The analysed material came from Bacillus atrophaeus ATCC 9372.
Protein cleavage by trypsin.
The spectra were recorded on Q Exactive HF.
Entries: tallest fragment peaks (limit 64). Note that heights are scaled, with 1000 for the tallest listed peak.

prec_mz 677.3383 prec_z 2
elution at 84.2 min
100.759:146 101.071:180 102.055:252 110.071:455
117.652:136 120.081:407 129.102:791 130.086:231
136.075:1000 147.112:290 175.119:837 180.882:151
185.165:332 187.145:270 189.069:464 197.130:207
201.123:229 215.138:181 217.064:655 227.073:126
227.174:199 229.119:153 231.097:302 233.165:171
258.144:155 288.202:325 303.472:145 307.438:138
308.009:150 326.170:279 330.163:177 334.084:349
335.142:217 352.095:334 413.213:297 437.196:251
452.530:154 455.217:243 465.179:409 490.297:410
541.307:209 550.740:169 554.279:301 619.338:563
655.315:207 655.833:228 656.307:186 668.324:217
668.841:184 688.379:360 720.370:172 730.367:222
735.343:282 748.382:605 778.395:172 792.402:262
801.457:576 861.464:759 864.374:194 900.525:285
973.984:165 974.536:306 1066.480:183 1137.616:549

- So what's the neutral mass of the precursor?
  1352.662 Da, calculated as (m/z − 1.00728) × 2.

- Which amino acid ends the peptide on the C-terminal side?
  Residue: arginine (R).

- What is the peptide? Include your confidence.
  M(ox)S(-h2o)YILEETTLR
Probability: 0.90

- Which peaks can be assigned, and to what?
  102.055 [E immonium]; 136.075 [Y immonium]; 175.119 [y1]; 189.069 [a2]; 217.064 [b2]; 288.202 [y2]; 490.297 [y4]; 619.338 [y5]; 668.324 [precursor-H2O++]; 730.367 [y6-H2O]; 735.343 [b6]; 748.382 [y6]; 861.464 [y7]; 864.374 [b7]; 974.536 [y8]; 1066.480 [b9]; 1137.616 [y9]

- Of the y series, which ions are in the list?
  y1, y2, y4, y5, y6, y7, y8 and y9.

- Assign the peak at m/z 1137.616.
  m/z 1137.616 is assigned as y9, that is, the last 9 residues (YILEETTLR), charge 1+.